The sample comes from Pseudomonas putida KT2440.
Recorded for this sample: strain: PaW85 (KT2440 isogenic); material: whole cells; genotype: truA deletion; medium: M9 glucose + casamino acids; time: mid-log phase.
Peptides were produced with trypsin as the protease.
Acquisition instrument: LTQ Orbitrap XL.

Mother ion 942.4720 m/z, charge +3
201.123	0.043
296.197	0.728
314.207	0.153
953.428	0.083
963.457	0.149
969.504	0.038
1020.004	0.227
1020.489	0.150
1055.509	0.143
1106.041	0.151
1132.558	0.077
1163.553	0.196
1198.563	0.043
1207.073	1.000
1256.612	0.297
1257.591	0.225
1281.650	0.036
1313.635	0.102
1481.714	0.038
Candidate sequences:
#1 VTLVSDTALEDSLAESLKFEGQTESR (prob. 90%)
PTMs: none
Molecular formula: C120H197N31O47
Calculated monoisotopic mass: 2824.3978 Da
Cleavages seen: 11 of 25
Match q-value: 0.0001
Protein match: Translation initiation factor IF-2 (infB, Q88DV7)
Observed mass: 2824.394 Da
Interpreted peaks: 201.12 (b2), 296.20 (b3-H2O), 314.21 (b3), 953.43 (y8), 963.46 (y17²⁺), 1020.00 (y18²⁺), 1055.51 (y19²⁺), 1106.04 (y20²⁺), 1163.55 (y21²⁺), 1198.56 (y22-NH3²⁺), 1207.07 (y22²⁺), 1256.61 (y23²⁺), 1281.65 (y11), 1481.71 (y13)